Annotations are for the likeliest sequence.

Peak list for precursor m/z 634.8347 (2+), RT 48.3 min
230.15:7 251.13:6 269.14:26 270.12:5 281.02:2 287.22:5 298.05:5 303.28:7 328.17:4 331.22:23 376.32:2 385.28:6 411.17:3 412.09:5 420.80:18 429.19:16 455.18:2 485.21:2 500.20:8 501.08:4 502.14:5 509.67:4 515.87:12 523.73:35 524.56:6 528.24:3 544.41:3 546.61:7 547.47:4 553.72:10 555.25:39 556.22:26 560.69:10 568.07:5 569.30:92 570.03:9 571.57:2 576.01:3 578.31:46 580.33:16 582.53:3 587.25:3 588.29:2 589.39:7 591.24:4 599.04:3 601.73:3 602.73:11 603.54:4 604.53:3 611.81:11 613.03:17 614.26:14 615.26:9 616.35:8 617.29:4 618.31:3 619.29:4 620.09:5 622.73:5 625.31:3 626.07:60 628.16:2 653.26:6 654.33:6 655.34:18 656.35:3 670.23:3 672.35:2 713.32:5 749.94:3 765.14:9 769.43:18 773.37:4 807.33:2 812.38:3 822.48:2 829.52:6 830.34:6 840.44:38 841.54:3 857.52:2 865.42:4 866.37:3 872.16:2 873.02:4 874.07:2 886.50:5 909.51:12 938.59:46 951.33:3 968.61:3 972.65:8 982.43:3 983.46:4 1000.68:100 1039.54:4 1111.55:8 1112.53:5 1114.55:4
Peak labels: y2 +HL 269.14, y3 +C(cam) 429.19, y4 +A 500.20, y5 +N 614.26, y6 +V 713.32, y9 +PGA 938.59, b1 +(tmt)-T 331.22, b3 +PG 485.21, b5 +AV 655.34, b6 +N 769.43, b7 +A 840.44, b8 +C(cam) 1000.68, b9 2+ +H 569.30, y2-H2O 251.13, b7-H2O 822.48, b8-H2O 982.43, b8-NH3 983.46, a1 303.28, precursor-H2O 2+ 626.07, b5 iso1 656.35
Sequence: (tmt)-TPGAVNAC(cam)HL
P(correct): 0.99
PTMs: a TMT 6/10/11-plex tag on the N-terminus and carbamidomethylation on C8; Chemical formula: C51[13C]4H90N15[15N]O16S; Theoretical neutral mass: 1267.6546 Da; Share of listed intensity explained: 47%; Cleavages seen: 8 of 9; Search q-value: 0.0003; Source protein: Lysozyme C (LYZ, P61626); Protein positions: 88-97; Species: Homo sapiens; Precursor neutral mass: 1267.655 Da; Cleavage: one end was not made by the enzyme; Residues whose order the peaks leave open: P2-G3

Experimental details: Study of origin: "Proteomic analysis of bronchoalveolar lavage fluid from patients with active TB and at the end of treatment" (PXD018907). The specimen is from Homo sapiens. Sample conditions: material: bronchoalveolar lavage fluid supernatant; mixed groups: active TB pretreatment and end of treatment in one TMT set; extract: albumin and IgG depleted, C18 StageTip fractionated peptides; fraction: fraction 3. Protease: trypsin. Fragment spectra were generated by CID and measured on Orbitrap Fusion Lumos. Fragment masses are of low resolution, good to about 0.5 m/z.